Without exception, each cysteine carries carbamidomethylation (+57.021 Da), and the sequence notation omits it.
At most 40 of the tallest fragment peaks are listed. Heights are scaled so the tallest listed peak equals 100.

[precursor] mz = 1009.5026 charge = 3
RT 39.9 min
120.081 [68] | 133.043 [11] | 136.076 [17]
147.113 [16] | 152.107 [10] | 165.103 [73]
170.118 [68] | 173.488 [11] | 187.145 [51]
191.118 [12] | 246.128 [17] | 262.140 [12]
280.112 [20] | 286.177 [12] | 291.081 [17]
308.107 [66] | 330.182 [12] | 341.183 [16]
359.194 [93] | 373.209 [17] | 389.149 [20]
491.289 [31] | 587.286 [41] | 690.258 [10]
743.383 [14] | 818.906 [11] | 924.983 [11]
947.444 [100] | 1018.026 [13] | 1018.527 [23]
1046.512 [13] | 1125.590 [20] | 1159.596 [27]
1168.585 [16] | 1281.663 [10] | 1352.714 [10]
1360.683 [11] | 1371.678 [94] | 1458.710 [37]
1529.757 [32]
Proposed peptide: FCLDNGAK[+70.0419]SVVLM[+15.9949]SHLGRPDGVPMPDK [30%]; alternatively another sequence or form [70%]
Observed mass: 3025.486 Da
Explained peaks: immonium F at 120.08, immonium C(cam) at 133.04, y1 at 147.11, y2 at 262.14, a2 at 280.11, internal SVV at 286.18, b2 at 308.11, y3-H2O at 341.18, y3 at 359.19, internal CLD at 389.15, y5 at 587.29, b6-NH3 at 690.26, y7 at 743.38, y11 at 1168.59, y12 at 1281.66

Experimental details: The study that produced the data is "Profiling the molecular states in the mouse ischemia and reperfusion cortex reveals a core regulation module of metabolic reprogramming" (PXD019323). The sample originates from Mus musculus. The proteins were cleaved with trypsin. For these measurements the instrument was Q Exactive Plus and fragmentation was done by HCD.